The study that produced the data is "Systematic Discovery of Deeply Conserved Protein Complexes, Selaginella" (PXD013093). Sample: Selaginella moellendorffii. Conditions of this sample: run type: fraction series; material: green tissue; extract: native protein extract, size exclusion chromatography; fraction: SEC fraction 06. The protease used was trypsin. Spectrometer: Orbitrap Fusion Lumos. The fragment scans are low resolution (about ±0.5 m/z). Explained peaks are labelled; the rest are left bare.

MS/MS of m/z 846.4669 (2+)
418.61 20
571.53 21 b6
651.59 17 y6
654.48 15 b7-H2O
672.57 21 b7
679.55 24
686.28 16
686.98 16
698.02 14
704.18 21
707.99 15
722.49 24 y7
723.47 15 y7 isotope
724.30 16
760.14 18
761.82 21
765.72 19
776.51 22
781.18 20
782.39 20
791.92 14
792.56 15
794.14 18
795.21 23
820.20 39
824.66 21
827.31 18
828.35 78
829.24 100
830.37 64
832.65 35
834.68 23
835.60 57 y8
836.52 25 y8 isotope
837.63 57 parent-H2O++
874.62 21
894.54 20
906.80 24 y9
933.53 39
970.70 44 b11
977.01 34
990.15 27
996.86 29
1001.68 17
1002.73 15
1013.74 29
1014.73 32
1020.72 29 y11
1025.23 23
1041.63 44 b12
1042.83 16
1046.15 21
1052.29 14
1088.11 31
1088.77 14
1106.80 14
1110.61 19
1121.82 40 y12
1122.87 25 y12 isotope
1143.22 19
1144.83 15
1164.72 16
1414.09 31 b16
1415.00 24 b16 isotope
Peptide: VISSAITGGAIATAAEFL (confidence 50%); else another sequence or form (confidence 50%)